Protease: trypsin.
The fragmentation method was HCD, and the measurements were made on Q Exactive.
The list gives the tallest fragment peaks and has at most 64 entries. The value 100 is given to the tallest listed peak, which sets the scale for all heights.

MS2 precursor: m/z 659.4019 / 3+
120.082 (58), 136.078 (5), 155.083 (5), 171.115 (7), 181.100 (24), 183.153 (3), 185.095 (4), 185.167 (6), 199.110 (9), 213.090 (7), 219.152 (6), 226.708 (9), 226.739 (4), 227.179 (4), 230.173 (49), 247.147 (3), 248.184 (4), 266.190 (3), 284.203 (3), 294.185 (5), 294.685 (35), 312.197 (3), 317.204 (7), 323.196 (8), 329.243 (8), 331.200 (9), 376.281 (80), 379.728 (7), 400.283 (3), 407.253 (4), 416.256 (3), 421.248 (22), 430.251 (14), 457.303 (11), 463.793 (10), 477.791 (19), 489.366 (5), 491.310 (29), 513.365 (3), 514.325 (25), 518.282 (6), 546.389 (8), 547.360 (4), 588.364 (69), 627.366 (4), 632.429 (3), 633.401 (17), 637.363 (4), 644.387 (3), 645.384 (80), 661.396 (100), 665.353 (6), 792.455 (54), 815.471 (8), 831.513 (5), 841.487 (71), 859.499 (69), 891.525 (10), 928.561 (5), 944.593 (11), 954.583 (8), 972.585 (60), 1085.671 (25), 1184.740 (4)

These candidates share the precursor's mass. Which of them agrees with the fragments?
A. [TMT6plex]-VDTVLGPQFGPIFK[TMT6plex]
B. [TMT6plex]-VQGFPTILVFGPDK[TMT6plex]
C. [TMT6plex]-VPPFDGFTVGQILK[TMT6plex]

B - [TMT6plex]-VQGFPTILVFGPDK[TMT6plex]. Ion types: b and y; matched: 3 for A, 16 for B and 3 for C.

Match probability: 99%
Labelled peaks: 376.28 (y(1)), 491.31 (y(2)), 588.36 (y(3)), 294.69 (y(3)++), 645.38 (y(4)), 323.20 (y(4)++), 792.46 (y(5)), 891.53 (y(6)), 329.24 (b(1)), 457.30 (b(2)), 514.33 (b(3)), 661.40 (b(4)), 859.50 (b(6)), 972.59 (b(7)), 1085.67 (b(8)), 1184.74 (b(9)), 627.37 (y(4)-H2O), 815.47 (y(13)-H2O++), 841.49 (b(6)-H2O), 633.40 (a(4)), 831.51 (a(6)), 944.59 (a(7)), 155.08 (internal-GP), 171.12 (internal-PT-CO), 181.10 (internal-PT-H2O), 185.10 (internal-PD-CO), 199.11 (internal-PT), 213.09 (internal-PD), 219.15 (internal-VF-CO), 227.18 (internal-IL), 247.15 (internal-VF), 294.19 (internal-PTI-H2O), 312.20 (internal-PTI), 120.08 (imm F), 230.17 (intact tag)